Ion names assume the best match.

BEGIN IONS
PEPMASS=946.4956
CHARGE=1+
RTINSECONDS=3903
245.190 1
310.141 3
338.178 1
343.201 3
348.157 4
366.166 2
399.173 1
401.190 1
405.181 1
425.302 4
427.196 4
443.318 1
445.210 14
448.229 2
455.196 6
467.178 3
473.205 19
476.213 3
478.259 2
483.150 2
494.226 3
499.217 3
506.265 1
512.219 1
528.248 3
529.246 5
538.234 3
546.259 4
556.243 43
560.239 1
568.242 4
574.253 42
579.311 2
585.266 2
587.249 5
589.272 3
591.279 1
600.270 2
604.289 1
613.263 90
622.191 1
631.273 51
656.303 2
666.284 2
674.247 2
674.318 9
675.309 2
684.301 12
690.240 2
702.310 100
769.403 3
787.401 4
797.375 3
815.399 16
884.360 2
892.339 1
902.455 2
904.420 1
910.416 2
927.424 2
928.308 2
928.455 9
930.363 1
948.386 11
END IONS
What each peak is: 245.190 [y2 +II] | 310.141 [b3 +(pyro)-QPT] | 473.205 [b4 +Y] | 574.253 [b5 +T] | 631.273 [b6 +G] | 702.310 [b7 +A] | 815.399 [b8 +I] | 455.196 [b4-H2O] | 556.243 [b5-H2O] | 613.263 [b6-H2O] | 684.301 [b7-H2O] | 797.375 [b8-H2O] | 445.210 [a4] | 546.259 [a5] | 674.318 [a7] | 787.401 [a8] | 343.201 [internal TGAI] | 348.157 [internal TYT-H2O] | 366.166 [internal TYT] | 591.279 [internal PTYTGA]
Best match: (pyro)-QPTYTGAII
Match probability: 0.99
Theoretical neutral mass: 945.4807 Da; Precursor error: +8.0 ppm; Intensity explained: 79%; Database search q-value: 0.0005; Protein's organism: Homo sapiens; Stretches of unproven order: Q1-T3

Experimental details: The sample was obtained from Homo sapiens. Sample conditions: material: pancreatic islets; clinical group: non-diabetic donor; treatment: none (untreated); extract: HLA class I-bound peptides (W6/32 immunoprecipitation). Was there a digestion step? No, the peptides were measured without protease treatment. Data acquired on timsTOF SCP.